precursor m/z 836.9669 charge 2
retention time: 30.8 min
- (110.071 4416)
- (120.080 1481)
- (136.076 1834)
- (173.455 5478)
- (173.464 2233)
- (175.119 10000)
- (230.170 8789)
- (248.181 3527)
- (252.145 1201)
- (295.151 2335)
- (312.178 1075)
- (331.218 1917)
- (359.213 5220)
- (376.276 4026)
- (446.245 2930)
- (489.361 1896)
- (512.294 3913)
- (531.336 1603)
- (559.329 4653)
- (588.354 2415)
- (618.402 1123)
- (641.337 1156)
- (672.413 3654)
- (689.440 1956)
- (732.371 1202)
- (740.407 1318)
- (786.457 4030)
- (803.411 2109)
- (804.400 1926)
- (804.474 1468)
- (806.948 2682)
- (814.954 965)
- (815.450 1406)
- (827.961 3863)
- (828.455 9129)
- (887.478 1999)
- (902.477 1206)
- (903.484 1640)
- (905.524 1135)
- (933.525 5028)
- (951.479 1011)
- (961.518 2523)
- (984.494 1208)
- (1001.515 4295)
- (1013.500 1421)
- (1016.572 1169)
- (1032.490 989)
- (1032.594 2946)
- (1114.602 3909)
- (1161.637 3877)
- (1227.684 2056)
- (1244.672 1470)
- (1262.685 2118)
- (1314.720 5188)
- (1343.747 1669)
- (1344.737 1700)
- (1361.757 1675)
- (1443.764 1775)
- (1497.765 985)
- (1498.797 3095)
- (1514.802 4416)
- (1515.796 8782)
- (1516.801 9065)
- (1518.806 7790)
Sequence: (+229.16)-ESLLNFVETVHR
Probability correct: 99%
Monoisotopic mass: 1671.9147 Da | Mass error: +2.7 ppm | Protein match: Carboxypeptidase Z (CPZ, Q66K79) | Residues: 493-504 | Protein's organism: Homo sapiens
Annotated peaks:
175.12 y1
828.46 precursor-NH3++
230.17 tag ion
359.21 b1
1314.72 y11
933.53 b6
559.33 b3
110.07 immonium H
1001.52 y8
786.46 b5
512.29 y4
1114.60 y9
1161.64 b8
827.96 precursor-H2O++
672.41 b4
1032.59 b7
446.25 b2
295.15 y2-NH3
1262.69 b9
1227.68 y10
887.48 y7
331.22 a1
1344.74 b10-NH3
1361.76 b10
1343.75 b10-H2O
531.34 a3
120.08 immonium F
1244.67 b9-H2O
740.41 y6
984.49 y8-NH3
641.34 y5
905.52 a6
312.18 y2

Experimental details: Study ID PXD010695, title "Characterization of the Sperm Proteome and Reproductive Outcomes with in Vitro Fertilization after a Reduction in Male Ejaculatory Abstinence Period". Sample origin: Homo sapiens. Sample conditions: material: sperm from semen; clinical group: normal. Digest: trypsin. Fragmentation by HCD; spectra measured on Orbitrap Fusion.